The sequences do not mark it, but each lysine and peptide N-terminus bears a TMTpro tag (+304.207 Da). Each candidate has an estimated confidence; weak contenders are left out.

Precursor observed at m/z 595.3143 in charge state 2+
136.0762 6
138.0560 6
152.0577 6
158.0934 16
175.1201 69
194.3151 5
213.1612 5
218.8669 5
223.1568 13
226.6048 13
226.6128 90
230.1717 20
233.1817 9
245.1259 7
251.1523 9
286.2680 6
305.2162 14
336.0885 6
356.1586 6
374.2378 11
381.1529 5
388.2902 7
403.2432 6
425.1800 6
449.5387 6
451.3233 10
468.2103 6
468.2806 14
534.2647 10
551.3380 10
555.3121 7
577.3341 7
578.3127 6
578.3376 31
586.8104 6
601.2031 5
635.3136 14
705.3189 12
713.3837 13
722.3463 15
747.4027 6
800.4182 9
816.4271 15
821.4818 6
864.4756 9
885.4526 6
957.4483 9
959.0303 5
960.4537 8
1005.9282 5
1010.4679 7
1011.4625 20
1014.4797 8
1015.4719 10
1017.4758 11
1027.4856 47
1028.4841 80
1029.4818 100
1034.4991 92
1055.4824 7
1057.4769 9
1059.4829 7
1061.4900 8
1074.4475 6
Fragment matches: 136.0762: imm. Y | 158.0934: y1-NH3 | 175.1201: y1 | 245.1259: y2-NH3 | 305.2162: whole tag | 468.2806: b1 | 534.2647: y5 | 555.3121: b2 | 635.3136: y6 | 705.3189: y7-NH3 | 713.3837: b4 | 722.3463: y7 | 800.4182: b5
Proposed sequence: YSTGSQSR
Estimated confidence: 99%
Modified residues: only the fixed ones
Formula: C43[13C]7H81N13[15N]2O18
Matched intensity: 20%
Protein: Adhesion G protein-coupled receptor L3 (Adgrl3, Q80TS3)
Location: 1234-1241
Organism: Mus musculus
Order taken from the database: Q6-S7

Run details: The sample was taken from Mus musculus. Sample conditions: run type: fraction series; material: neocortex; fraction: basic pH fraction 54. Protease: trypsin. The spectra come from Orbitrap Exploris 480, and fragmentation was by HCD.